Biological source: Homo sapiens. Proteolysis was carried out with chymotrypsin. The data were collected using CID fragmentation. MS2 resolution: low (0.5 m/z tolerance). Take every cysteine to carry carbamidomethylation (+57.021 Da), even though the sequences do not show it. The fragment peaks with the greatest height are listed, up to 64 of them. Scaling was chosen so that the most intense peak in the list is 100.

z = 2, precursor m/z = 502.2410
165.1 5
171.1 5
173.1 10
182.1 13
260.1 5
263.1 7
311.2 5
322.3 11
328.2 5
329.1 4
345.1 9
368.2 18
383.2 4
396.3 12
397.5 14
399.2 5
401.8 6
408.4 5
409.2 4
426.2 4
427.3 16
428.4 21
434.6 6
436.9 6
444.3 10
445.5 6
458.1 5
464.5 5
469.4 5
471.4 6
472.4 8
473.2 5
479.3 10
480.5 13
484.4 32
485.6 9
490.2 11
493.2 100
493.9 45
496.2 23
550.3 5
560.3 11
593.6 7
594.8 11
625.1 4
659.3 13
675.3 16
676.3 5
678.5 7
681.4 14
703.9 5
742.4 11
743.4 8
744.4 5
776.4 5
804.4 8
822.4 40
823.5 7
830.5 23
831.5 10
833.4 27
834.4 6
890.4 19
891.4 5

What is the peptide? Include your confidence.
1) LGGTDSKYY, 99%

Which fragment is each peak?
182.1 = y1 | 345.1 = y2 | 560.3 = y4 | 675.3 = y5 | 776.4 = y6 | 833.4 = y7 | 890.4 = y8 | 171.1 = b2 | 444.3 = b5 | 659.3 = b7 | 822.4 = b8 | 328.2 = y2-NH3 | 311.2 = b4-H2O | 426.2 = b5-H2O | 804.4 = b8-H2O | 493.2 = parent-H2O++ | 676.3 = y5 13C | 823.5 = b8 13C | 834.4 = y7 13C | 891.4 = y8 13C